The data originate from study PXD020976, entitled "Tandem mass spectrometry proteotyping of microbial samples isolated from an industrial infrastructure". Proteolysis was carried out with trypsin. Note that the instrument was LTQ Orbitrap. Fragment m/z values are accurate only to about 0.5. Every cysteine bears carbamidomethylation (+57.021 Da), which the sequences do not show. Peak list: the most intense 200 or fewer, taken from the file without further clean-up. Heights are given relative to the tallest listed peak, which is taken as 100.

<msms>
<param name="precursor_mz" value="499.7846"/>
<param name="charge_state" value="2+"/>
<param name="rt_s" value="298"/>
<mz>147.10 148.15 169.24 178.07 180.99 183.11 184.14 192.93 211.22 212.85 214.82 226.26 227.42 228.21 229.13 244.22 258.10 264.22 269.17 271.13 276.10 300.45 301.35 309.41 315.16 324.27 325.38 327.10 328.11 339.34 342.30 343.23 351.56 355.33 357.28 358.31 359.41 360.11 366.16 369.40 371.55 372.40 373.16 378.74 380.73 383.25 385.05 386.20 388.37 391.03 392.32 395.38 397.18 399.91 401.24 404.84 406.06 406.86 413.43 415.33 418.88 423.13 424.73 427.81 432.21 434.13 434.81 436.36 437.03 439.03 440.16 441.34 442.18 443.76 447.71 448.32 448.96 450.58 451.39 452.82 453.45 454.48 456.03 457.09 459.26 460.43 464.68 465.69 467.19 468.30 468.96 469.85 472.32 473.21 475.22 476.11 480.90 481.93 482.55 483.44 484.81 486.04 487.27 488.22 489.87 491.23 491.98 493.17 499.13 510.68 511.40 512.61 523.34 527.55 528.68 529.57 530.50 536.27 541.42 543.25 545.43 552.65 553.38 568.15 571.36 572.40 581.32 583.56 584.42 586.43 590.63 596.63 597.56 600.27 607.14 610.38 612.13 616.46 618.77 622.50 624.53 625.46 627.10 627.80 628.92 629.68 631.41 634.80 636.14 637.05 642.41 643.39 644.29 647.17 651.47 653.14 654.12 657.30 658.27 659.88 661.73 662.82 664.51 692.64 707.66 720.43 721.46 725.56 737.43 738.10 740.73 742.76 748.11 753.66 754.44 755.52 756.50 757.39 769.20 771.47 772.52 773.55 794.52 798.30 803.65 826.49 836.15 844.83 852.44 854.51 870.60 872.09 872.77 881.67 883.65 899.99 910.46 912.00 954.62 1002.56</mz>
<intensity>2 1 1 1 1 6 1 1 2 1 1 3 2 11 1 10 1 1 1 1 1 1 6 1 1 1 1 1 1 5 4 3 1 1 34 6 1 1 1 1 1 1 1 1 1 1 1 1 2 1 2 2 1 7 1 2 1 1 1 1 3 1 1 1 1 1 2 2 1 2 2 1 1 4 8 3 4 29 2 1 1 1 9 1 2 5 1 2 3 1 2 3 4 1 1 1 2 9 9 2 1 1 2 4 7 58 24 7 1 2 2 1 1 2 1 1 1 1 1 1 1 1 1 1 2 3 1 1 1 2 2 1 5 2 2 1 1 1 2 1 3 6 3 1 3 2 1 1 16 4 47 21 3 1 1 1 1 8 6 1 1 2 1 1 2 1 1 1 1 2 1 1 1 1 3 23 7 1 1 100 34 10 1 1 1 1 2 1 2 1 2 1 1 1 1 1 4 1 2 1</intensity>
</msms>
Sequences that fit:
1. VKNGQDLPK [99%]
Modifications: none | Elemental formula: C43H75N13O14 | Precursor mass error: -1.0 ppm | Matched intensity: 54% | Backbone bonds with an ion: 7 of 8 | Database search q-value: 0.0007 | Measured neutral mass: 997.555 Da | Stretches of unproven order: G4-Q5
Annotated peaks: y1 +K (147.10); y2 +P (244.22); y3 +L (357.28); y4 +D (472.32); y6 +GQ (657.30); y7 +N (771.47); y8²⁺ +K (450.58); b2 +VK (228.21); b3 +N (342.30); b6 +GQD (642.41); b7 +L (755.52); b8 +P (852.44); y2-H2O (226.26); y3-H2O (339.34); y7-NH3 (754.44); b2-NH3 (211.22); p-H2O²⁺ (491.23); y3 13C (358.31); y4 13C (473.21); b6 13C (643.39); b7 13C (756.50); y7 13C (772.52)